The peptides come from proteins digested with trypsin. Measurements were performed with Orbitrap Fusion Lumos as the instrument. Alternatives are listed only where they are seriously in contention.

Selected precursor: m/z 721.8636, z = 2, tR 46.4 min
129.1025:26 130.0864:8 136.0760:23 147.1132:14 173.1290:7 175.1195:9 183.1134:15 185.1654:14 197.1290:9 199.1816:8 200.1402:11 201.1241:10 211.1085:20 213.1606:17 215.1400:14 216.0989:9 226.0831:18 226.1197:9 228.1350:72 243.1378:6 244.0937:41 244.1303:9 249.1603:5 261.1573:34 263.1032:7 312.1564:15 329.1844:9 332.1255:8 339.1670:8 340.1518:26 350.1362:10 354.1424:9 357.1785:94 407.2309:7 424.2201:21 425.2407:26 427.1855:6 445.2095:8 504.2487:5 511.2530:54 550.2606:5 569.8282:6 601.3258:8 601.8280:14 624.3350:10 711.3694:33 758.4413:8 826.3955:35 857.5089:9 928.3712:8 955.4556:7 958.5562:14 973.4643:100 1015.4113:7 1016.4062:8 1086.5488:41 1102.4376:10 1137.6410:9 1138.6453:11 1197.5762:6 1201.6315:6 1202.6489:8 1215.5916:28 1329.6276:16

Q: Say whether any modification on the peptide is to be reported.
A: Modifications to report: none.

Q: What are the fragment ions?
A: 147.1132 y(1), 261.1573 y(2), 424.2201 y(3), 511.2530 y(4), 624.3350 y(5), 711.3694 y(6), 826.3955 y(7), 973.4643 y(8), 1086.5488 y(9), 1215.5916 y(10), 1329.6276 y(11), 228.1350 b(2), 357.1785 b(3), 129.1025 y(1)-H2O, 130.0864 y(1)-NH3, 244.1303 y(2)-NH3, 955.4556 y(8)-H2O, 1197.5762 y(10)-H2O, 211.1085 b(2)-NH3, 339.1670 b(3)-H2O, 340.1518 b(3)-NH3, 200.1402 a(2), 329.1844 a(3), 173.1290 int SI-CO, 183.1134 int SI-H2O, 201.1241 int SI, 216.0989 int NE-CO, 226.0831 int NE-H2O, 244.0937 int NE, 263.1032 int FD, 332.1255 int FDS-H2O, 350.1362 int FDS, 504.2487 int NEIF, 136.0760 Imm-Y

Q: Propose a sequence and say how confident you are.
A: INEIFDSISYNK (confident)

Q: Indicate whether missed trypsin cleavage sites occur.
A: The peptide contains none.

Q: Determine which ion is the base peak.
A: m/z 973.4643 represents y(8), namely the last 8 residues (FDSISYNK), charge 1+.